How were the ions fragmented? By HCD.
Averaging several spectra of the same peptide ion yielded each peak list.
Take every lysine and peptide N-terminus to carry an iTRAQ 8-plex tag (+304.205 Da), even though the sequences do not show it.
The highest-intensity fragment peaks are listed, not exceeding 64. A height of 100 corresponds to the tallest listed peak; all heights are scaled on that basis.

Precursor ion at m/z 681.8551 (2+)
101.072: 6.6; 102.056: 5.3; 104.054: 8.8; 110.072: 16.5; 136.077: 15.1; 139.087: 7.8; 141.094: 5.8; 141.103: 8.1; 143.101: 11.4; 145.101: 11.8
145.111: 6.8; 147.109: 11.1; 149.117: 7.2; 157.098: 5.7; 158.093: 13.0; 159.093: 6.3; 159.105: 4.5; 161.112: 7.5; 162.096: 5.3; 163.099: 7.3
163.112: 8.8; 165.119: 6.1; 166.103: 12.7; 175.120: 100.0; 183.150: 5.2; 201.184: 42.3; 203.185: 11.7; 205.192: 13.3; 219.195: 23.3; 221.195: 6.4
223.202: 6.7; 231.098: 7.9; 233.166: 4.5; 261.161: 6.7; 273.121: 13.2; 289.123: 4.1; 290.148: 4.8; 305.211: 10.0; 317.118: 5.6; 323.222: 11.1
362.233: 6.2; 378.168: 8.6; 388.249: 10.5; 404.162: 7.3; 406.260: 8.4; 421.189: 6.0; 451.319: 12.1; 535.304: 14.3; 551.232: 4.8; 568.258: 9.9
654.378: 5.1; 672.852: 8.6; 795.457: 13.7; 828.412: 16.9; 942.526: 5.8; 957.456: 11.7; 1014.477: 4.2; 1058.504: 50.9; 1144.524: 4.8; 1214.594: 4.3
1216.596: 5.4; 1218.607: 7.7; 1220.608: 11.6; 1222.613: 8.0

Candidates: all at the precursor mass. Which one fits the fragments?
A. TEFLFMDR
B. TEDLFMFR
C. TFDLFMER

A.

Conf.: 0.99
What each peak is: 102.06 (imm E) | 104.05 (imm M) | 158.09 (y1-NH3) | 175.12 (y1) | 273.12 (y2-NH3) | 290.15 (y2) | 305.21 (intact tag) | 404.16 (y3-NH3) | 406.26 (b1) | 421.19 (y3) | 535.30 (b2) | 551.23 (y4-NH3) | 568.26 (y4) | 654.38 (a3) | 672.85 (parent-H2O++) | 795.46 (b4) | 828.41 (y6) | 942.53 (b5) | 957.46 (y7)